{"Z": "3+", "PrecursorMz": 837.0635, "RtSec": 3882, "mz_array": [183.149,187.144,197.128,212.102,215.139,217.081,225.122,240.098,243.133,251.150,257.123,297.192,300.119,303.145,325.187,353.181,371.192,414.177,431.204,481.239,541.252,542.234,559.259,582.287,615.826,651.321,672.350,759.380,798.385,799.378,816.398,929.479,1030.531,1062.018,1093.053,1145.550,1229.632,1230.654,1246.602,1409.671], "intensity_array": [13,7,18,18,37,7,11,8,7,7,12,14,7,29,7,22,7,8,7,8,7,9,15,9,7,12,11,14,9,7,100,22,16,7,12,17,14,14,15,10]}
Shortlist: {"EIQQTEEK(gg)YTDTLGSIQQHF": 0.99}
Matched intensity: 72%; Bond coverage: 13 of 19; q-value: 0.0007; Protein's organism: Mus musculus; Cleavage: one end was not made by the enzyme; Stretches of unproven order: E1-I2, Q4-K8, H19-F20
Fragment annotation:
mz,ion
215.139,a2
217.081,int(TD)
225.122,b2-H2O
243.133,b2
257.123,int(QQ)
303.145,y2
353.181,b3-H2O
371.192,b3
414.177,y3-NH3
431.204,y3
481.239,b4-H2O
541.252,y4-H2O
542.234,y4-NH3
559.259,y4
582.287,b5-H2O
672.350,y5
759.380,y6
798.385,y7-H2O
799.378,y7-NH3
816.398,y7
929.479,y8
1030.531,y9
1145.550,y10
1246.602,y11
1409.671,y12

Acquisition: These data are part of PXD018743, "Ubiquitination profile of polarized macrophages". The sample material stems from Mus musculus. Conditions of this sample: material: macrophages; treatment: lipopolysaccharide; extract: K-ε-GG ubiquitin remnant peptide enrichment. The protein sample was treated with trypsin for digestion. Fragmentation was carried out by HCD, with Q Exactive as the instrument.